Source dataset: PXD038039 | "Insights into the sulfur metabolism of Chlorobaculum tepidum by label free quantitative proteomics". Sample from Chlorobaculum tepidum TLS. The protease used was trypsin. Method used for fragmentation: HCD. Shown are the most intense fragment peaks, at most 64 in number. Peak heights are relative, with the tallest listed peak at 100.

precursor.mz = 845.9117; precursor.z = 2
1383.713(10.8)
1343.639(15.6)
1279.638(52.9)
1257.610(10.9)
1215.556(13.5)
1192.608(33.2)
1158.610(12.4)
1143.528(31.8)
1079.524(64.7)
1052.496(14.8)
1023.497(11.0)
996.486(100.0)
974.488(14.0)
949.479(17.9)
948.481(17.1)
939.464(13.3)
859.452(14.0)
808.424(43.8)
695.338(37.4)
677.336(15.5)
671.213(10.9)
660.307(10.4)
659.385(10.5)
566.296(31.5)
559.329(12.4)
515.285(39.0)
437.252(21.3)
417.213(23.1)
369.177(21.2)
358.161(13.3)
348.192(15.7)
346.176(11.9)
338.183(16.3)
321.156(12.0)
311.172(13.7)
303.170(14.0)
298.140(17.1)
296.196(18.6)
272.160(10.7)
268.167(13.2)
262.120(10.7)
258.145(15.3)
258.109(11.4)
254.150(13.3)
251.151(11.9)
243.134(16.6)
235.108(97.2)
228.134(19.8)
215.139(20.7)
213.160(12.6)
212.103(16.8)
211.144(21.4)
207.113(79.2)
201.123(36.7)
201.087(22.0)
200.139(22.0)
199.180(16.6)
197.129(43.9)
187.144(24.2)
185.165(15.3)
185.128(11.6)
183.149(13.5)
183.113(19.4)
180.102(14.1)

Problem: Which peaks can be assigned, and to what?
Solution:
- y2 +YR, 338.183
- y3 +V, 437.252
- y4 +E, 566.296
- y6 +IE, 808.424
- y7 +M, 939.464
- y9 +M(+15.99)G, 1143.528
- y11 +SL, 1343.639
- b2 +YA, 235.108
- b3 +L, 348.192
- b6 +SLM(+15.99), 695.338
- b9 +GMI, 996.486
- y2-NH3, 321.156
- y9-CH4SO, 1079.524
- y10-CH4SO, 1192.608
- y11-CH4SO, 1279.638
- b4-H2O, 417.213
- b6-H2O, 677.336
- a2, 207.113
- int ALS-H2O, 254.150
- int ALS, 272.160
- int EEV, 358.161

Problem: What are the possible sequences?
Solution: YALSLM(+15.99)GMIEEVYR
ID confidence: 99%

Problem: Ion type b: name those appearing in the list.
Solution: b2, b3, b6 and b9.

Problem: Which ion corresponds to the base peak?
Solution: The signal at m/z 996.486 is annotated b9: the first 9 residues (YALSLMGMI), charge 1+.